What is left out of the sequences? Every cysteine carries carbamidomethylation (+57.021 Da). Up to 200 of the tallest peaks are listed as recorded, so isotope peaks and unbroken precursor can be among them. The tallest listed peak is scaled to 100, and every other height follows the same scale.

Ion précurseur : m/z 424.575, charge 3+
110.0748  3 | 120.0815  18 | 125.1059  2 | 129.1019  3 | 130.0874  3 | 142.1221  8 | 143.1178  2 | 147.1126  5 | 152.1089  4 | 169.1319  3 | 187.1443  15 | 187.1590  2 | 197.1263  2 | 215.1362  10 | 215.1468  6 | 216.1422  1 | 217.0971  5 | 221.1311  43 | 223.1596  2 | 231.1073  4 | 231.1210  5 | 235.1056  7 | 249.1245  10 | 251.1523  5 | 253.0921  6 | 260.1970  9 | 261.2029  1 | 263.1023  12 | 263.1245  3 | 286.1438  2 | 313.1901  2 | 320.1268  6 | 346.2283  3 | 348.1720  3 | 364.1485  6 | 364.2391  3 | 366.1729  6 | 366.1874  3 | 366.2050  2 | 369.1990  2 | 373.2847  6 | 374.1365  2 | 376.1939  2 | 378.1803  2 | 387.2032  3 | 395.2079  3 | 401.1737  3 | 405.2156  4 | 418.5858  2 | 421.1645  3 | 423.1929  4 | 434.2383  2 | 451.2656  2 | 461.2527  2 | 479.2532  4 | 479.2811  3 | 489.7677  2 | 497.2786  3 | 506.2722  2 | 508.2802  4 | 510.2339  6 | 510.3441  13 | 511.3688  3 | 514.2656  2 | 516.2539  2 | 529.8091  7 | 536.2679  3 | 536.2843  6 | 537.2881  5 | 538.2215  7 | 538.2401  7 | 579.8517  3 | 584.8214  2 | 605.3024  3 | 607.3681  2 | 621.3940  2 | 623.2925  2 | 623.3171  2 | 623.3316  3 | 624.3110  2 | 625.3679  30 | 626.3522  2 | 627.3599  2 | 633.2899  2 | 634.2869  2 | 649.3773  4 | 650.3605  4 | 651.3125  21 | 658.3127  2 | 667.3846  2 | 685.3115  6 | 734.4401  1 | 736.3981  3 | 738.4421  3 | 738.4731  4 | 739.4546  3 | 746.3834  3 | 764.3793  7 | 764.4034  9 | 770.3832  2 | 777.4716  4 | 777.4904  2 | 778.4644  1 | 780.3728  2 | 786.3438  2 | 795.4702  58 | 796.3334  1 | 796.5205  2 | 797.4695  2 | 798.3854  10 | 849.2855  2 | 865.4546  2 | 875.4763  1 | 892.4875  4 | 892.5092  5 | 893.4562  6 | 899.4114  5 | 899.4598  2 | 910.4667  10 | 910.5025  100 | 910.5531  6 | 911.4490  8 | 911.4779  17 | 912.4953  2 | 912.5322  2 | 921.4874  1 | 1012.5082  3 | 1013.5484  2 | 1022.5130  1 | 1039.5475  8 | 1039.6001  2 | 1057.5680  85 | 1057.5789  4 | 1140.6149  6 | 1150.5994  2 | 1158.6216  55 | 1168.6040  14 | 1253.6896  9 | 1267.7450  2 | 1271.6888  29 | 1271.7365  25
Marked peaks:
  120.0815 immonium F
  129.1019 y1-H2O
  130.0874 y1-NH3
  147.1126 y1
  187.1443 y3(2+)
  197.1263 b2-H2O
  215.1362 b2
  216.1422 b2 iso1
  235.1056 internal-FD-CO
  249.1245 internal-TF
  251.1523 internal-HL
  253.0921 internal-DH
  260.1970 y2
  261.2029 y2 iso1
  263.1023 internal-FD
  313.1901 y5(2+)
  320.1268 internal-FDG
  364.1485 internal-TFD
  373.2847 y3
  510.3441 y4
  516.2539 b5-H2O
  607.3681 y5-H2O
  625.3679 y5
  738.4421 y6
  777.4716 y7-H2O
  795.4702 y7
  892.4875 y8-H2O
  893.4562 y8-NH3
  899.4114 b8
  910.5025 y8
  1012.5082 b9
  1039.5475 y9-H2O
  1057.5680 y9
  1140.6149 y10-H2O
  1158.6216 y10
Candidate: LTFDGIDHLLK 99%
Modifications: none
Share of listed intensity explained: 52%
Bonds covered: 10 of 10
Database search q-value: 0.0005
Taxon: Strongyloides stercoralis

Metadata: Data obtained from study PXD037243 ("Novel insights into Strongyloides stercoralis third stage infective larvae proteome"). Sample source (organism): Strongyloides stercoralis. Conditions of this sample: material: infective third-stage larvae (iL3); time: 3 days agar plate culture; extract: RapiGest SF in TEAB lysate, tryptic digest. Proteins were cut into peptides with trypsin. Instrument: TripleTOF 5600.